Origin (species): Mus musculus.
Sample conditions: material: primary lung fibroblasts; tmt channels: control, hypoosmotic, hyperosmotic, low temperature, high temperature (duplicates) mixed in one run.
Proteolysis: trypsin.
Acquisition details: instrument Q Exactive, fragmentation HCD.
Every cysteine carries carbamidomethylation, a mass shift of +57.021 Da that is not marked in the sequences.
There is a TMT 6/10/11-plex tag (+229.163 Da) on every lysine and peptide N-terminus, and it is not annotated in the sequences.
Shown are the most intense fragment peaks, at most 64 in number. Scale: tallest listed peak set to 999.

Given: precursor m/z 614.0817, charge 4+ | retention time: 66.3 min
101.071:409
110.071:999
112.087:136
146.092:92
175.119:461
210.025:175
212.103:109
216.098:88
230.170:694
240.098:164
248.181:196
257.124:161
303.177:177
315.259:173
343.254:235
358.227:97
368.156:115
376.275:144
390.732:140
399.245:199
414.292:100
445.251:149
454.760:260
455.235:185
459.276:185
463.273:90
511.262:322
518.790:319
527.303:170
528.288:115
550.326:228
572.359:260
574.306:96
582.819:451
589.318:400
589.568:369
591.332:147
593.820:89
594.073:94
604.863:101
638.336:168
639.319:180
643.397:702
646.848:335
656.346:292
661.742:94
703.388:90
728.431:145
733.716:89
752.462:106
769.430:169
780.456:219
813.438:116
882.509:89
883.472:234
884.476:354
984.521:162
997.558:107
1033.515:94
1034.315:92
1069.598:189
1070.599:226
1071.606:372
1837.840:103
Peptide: QTIAHQQQQLTNLQM[Oxidation]AAQR
Conf.: good, 90%
Modified residues: oxidation on M15 | Molecular formula: C99[13C]4H174N33[15N]O33S | Precursor mass error: +6.9 ppm | Cleavages seen: 13 of 18 | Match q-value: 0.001 | Protein: Isoform 2 of Poly(U)-binding-splicing factor PUF60 (Puf60, Q3UEB3-2) | Position in protein: 91-109 | Protein's organism: Mus musculus | Measured neutral mass: 2452.298 Da | Residues the ladder does not order: T11-M15
Peak identities:
101.071:409 <imm. Q>
110.071:999 <imm. H>
112.087:136 <imm. R-17>
146.092:92 <unknown>
175.119:461 <y1>
210.025:175 <unknown>
212.103:109 <unknown>
216.098:88 <unknown>
230.170:694 <tag ion>
240.098:164 <unknown>
248.181:196 <unknown>
257.124:161 <unknown>
303.177:177 <y2>
315.259:173 <unknown>
343.254:235 <unknown>
358.227:97 <b1>
368.156:115 <unknown>
376.275:144 <unknown>
390.732:140 <b5^2>
399.245:199 <unknown>
414.292:100 <unknown>
445.251:149 <y4>
454.760:260 <b6^2>
455.235:185 <unknown>
459.276:185 <b2>
463.273:90 <unknown>
511.262:322 <unknown>
518.790:319 <b7^2>
527.303:170 <unknown>
528.288:115 <y5-64>
550.326:228 <unknown>
572.359:260 <b3>
574.306:96 <b8-17^2>
582.819:451 <b8^2>
589.318:400 <unknown>
589.568:369 <unknown>
591.332:147 <unknown>
593.820:89 <unknown>
594.073:94 <unknown>
604.863:101 <unknown>
638.336:168 <b9-17^2>
639.319:180 <unknown>
643.397:702 <b4>
646.848:335 <b9^2>
656.346:292 <y6-64>
661.742:94 <unknown>
703.388:90 <b10^2>
728.431:145 <unknown>
733.716:89 <unknown>
752.462:106 <a5>
769.430:169 <y7-64>
780.456:219 <b5>
813.438:116 <unknown>
882.509:89 <unknown>
883.472:234 <y8-64>
884.476:354 <unknown>
984.521:162 <y9-64>
997.558:107 <unknown>
1033.515:94 <unknown>
1034.315:92 <unknown>
1069.598:189 <unknown>
1070.599:226 <unknown>
1071.606:372 <unknown>
1837.840:103 <unknown>